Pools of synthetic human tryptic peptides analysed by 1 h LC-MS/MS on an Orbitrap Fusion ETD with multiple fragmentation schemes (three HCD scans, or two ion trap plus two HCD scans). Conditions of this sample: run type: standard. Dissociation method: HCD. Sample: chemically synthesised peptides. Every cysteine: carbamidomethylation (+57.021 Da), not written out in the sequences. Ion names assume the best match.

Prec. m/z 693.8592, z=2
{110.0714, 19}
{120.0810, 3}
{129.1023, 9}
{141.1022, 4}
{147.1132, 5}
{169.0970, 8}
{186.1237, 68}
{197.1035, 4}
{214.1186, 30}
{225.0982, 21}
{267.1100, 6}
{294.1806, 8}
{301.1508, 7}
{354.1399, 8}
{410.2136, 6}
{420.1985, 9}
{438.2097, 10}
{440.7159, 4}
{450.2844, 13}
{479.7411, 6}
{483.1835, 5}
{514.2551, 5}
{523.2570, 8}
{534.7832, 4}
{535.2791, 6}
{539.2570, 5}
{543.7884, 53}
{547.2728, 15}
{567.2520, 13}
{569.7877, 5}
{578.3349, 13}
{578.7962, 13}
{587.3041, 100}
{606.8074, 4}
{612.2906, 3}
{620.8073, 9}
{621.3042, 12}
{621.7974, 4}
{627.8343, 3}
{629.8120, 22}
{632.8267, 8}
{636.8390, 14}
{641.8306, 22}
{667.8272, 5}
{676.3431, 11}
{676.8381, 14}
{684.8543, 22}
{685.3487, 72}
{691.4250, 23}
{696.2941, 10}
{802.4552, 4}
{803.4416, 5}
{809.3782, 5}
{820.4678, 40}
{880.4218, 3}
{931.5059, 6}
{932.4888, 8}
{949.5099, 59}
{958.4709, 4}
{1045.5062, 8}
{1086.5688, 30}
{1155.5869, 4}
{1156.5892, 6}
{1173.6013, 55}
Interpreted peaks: 587.3041 y_9++, 685.3487 p-NH3++, 186.1237 a_2+, 949.5099 y_7+, 1173.6013 y_9+, 543.7884 y_8++, 820.4678 y_6+, 1086.5688 y_8+, 214.1186 b_2+, 691.4250 y_5+, 684.8543 p-H2O++, 225.0982 internal SH, 110.0714 imm. H, 547.2728 b_9++, 636.8390 y_10++, 450.2844 y_3+, 578.3349 y_4+, 578.7962 y_9-NH3++, 567.2520 b_5+, 621.3042 b_10++ M+1, 696.2941 b_6+, 438.2097 b_4+, 129.1023 y_1-H2O+, 620.8073 b_10++, 420.1985 b_4-H2O+, 354.1399 internal SHE, 932.4888 y_7-NH3+, 294.1806 y_2+, 301.1508 b_3+, 535.2791 y_8-NH3++, 931.5059 y_7-H2O+, 410.2136 a_4+, 267.1100 internal HE, 147.1132 y_1+, 809.3782 b_7+, 803.4416 y_6-NH3+, 539.2570 a_5+, 483.1835 internal SHEE, 534.7832 y_8-H2O++, 197.1035 internal SH-CO, 1155.5869 y_9-H2O+, 802.4552 y_6-H2O+, 612.2906 b_10-NH3++, 627.8343 y_10-H2O++, 120.0810 imm. F
Peptide call: NVSHEELQRFK
Conf.: confident
Competing matches: n/a
Modified residues: none
Elemental formula: C60H95N19O19
Calculated mass: 1385.7052 Da
Matched intensity: 85%
Measured neutral mass: 1385.704 Da
Order taken from the database: none